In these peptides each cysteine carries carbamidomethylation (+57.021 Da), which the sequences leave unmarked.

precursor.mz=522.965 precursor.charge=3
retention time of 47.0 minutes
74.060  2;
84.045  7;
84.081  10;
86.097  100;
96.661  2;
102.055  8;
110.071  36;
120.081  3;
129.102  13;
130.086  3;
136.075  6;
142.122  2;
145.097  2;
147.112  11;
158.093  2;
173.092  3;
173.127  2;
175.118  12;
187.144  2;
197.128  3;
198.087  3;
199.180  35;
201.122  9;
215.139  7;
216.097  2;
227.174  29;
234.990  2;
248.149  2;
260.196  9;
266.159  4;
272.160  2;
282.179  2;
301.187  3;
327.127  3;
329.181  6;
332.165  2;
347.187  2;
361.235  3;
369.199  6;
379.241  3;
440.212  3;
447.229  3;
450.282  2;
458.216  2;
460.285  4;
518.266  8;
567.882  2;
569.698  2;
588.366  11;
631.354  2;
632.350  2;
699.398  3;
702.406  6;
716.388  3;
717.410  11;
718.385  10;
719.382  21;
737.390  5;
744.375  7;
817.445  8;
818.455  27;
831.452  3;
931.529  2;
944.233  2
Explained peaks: 147.112 = y1, 74.060 = y1^2, 260.196 = y2, 187.144 = y3^2, 588.366 = y6, 717.410 = y7, 266.159 = b2, 379.241 = b3, 450.282 = b4, 737.390 = b7, 369.199 = b7^2, 129.102 = y1-18, 130.086 = y1-17, 699.398 = y7-18, 248.149 = b2-18, 361.235 = b3-18, 719.382 = b7-18, 145.097 = internal AT-28, 173.092 = internal AT, 198.087 = internal GSA-18, 216.097 = internal GSA, 272.160 = internal SAL, 329.181 = internal GSAL, 84.045 = imm(E-18), 84.081 = imm(K-17), 86.097 = imm(L/I), 102.055 = imm(E), 110.071 = imm(H)
First choice: HKIATADIEGSALLK
Conf.: secure
Could also be: -
Calculated monoisotopic mass: 1565.8777 Da; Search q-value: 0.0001; Source protein: Oxidation resistance protein 1 (OXR1, A0ABI7WIA0); Position in protein: 532-546; Taxon: Felis catus; Order not fixed by the main ion series: H1-K2, T5-D7, G10-A12
Another precursor seems to contribute: ILVSLATGNR (2+), giving 175.118 = y1, 227.174 = b2, 447.229 = y4, 518.266 = y5, 718.385 = y7, 817.445 = y8

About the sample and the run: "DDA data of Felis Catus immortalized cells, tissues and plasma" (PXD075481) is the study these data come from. The origin of the sample is Felis catus. Conditions of this sample: material: brain tissue; health: healthy. Cleavage enzyme: trypsin. Measured on Q Exactive HF (HCD).